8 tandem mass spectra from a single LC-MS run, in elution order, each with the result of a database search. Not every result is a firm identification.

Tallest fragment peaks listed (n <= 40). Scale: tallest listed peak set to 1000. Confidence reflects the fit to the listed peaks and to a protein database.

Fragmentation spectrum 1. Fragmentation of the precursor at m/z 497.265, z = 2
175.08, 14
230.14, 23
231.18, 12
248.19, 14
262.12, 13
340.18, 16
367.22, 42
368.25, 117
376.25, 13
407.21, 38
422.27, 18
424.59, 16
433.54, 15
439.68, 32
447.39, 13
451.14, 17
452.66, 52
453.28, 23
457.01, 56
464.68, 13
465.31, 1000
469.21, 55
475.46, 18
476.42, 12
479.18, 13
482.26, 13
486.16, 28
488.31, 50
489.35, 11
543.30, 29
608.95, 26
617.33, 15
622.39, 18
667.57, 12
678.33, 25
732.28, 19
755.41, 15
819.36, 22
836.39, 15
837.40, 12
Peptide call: not identified

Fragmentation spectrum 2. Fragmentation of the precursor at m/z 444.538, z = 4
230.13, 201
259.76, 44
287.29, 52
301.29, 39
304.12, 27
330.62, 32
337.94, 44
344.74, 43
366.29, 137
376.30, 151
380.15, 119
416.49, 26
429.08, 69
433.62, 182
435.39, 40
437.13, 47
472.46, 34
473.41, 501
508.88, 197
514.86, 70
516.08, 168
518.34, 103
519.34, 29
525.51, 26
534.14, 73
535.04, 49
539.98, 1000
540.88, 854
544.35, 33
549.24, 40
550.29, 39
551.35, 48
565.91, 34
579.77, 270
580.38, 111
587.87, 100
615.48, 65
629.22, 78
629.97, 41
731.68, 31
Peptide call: [+229.1629]-DLSDVALK[+229.1629]VK[+229.1629] - fair, 65%; alternatively another sequence or form - speculative, 35%
Fragment ions: 376.30 is y1, 380.15 is b5++, 473.41 is y4++, 508.88 is y5++

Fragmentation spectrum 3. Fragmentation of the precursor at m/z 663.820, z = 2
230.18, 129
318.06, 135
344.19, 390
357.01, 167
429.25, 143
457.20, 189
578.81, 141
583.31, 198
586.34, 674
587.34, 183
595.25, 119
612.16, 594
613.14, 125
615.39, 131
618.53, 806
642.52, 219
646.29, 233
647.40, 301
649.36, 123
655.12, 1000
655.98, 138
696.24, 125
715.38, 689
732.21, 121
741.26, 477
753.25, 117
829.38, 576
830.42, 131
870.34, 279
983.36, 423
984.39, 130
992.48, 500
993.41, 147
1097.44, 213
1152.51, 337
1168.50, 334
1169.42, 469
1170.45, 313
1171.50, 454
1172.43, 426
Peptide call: [+229.1629]-NLEENYC[+57.0215]R - firm, 98%
Protein: Plasminogen (Plg, P20918) | Residues: 318-325
Fragment ions: 318.06 is y2-NH3, 344.19 is b1, 429.25 is a2, 457.20 is b2, 586.34 is b3, 587.34 is b3 iso1, 595.25 is y4-NH3, 612.16 is y4, 613.14 is y4 iso1, 655.12 is p-H2O++, 715.38 is b4, 741.26 is y5, 829.38 is b5, 830.42 is b5 iso1, 870.34 is y6, 983.36 is y7, 984.39 is y7 iso1, 992.48 is b6, 993.41 is b6 iso1, 1152.51 is b7

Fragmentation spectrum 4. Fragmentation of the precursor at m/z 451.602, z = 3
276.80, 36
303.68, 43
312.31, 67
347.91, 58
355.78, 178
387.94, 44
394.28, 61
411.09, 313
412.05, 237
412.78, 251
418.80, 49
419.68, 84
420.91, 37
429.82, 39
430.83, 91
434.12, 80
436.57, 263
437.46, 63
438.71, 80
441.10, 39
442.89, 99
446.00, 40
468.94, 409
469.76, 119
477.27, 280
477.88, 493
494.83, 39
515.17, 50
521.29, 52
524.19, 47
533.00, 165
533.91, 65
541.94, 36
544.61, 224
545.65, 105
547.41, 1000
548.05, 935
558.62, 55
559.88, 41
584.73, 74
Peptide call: none found

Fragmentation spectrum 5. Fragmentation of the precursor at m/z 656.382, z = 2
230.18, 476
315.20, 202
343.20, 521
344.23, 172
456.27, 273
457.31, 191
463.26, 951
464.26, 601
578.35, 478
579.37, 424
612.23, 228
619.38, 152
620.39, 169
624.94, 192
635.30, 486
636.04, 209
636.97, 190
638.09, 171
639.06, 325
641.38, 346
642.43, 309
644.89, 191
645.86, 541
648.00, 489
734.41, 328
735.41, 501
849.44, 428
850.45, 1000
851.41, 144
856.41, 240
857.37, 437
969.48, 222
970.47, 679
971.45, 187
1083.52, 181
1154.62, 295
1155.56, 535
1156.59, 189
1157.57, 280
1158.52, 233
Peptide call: [+229.1629]-IIYDDSK[+229.1629] - fair, 70%; alternatively another sequence or form - speculative, 30%
Fragment ions: 315.20 is a1, 343.20 is b1, 456.27 is b2, 463.26 is y2, 578.35 is y3, 619.38 is b3, 734.41 is b4, 849.44 is b5, 856.41 is y5, 969.48 is y6

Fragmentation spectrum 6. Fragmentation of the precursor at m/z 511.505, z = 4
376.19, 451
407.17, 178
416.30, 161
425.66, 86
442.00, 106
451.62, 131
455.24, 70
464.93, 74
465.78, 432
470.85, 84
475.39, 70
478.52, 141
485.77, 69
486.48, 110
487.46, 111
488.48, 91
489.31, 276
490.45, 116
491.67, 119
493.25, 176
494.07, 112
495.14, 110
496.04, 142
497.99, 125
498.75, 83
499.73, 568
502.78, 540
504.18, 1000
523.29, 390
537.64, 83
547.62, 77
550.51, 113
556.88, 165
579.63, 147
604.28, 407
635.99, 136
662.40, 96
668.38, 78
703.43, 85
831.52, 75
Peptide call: none found

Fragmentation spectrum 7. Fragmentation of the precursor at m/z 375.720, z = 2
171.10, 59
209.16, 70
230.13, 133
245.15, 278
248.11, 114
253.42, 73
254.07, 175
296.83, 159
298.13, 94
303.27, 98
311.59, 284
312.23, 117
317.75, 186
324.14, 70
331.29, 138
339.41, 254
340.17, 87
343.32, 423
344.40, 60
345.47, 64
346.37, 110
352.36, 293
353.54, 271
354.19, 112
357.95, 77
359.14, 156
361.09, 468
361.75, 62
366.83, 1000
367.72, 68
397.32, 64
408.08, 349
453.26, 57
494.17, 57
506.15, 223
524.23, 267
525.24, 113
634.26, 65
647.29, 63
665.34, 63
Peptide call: none found

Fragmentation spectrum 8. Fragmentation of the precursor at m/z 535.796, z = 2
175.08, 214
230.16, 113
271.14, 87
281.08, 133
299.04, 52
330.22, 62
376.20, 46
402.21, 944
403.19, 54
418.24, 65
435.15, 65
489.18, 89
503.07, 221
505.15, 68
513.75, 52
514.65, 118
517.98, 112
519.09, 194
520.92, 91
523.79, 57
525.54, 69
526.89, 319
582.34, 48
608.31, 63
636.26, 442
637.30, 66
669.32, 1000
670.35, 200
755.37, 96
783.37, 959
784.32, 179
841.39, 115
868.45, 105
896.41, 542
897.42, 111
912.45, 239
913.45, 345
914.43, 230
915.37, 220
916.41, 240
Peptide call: [+229.1629]-GDSFFIR - good, 90%
Protein: Tight junction protein 2 (Tjp2, Q9Z0U1) | Residues: 584-590
Fragment ions: 175.08 is y1, 271.14 is y2-NH3, 402.21 is b2, 403.19 is b2 iso1, 418.24 is y3-NH3, 435.15 is y3, 489.18 is b3, 526.89 is p-H2O++, 582.34 is y4, 608.31 is a4, 636.26 is b4, 637.30 is b4 iso1, 669.32 is y5, 670.35 is y5 iso1, 755.37 is a5, 783.37 is b5, 784.32 is y6, 868.45 is a6, 896.41 is b6, 897.42 is b6 iso1

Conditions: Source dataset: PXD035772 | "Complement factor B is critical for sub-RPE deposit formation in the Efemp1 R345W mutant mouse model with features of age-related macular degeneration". Material from Mus musculus was analysed. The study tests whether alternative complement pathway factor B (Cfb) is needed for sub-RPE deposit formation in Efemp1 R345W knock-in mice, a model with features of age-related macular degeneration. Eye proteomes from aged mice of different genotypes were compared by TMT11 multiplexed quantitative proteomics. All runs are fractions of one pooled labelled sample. Digestion was done with trypsin. The spectra come from Orbitrap Fusion Lumos, and fragmentation was by CID. Expect fragment mass errors of up to 0.5 m/z.